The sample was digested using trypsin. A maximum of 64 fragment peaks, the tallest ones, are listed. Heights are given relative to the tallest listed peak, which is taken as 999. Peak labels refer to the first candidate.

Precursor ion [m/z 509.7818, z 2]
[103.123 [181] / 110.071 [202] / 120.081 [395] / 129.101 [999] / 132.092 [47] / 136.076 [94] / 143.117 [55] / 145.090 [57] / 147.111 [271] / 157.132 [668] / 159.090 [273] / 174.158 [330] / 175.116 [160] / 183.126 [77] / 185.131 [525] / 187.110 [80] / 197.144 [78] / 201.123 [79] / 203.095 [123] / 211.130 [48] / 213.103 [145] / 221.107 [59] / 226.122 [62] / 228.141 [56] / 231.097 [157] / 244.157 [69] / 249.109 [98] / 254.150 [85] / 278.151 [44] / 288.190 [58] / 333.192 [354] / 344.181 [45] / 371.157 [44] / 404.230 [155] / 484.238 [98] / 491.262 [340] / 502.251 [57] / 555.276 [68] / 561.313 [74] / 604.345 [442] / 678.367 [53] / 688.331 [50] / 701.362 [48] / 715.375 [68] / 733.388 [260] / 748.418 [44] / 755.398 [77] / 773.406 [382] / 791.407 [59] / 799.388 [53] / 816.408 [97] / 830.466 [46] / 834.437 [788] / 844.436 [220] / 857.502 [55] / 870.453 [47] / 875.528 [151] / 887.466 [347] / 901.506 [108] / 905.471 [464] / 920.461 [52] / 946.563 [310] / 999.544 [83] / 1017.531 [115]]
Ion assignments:
ion	m/z
y(1) +K	147.11
y(2) +W	333.19
y(3) +A	404.23
y(4) +S	491.26
y(5) +L	604.35
y(6) +E	733.39
y(7) +T	834.44
y(8) +A	905.47
b(2) +LA	185.13
y(1)-H2O	129.10
y(6)-H2O	715.38
y(8)-H2O	887.47
a(2)	157.13
internal LS	201.12
internal TE	231.10
internal TEL	344.18
imm. W	159.09
Rank 1: LATELSAWK
Confidence: near certain
Elemental formula: C47H75N11O14
Precursor error: -0.4 ppm
Share of listed intensity explained: 56%
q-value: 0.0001
Measured neutral mass: 1017.549 Da
Order not fixed by the main ion series: none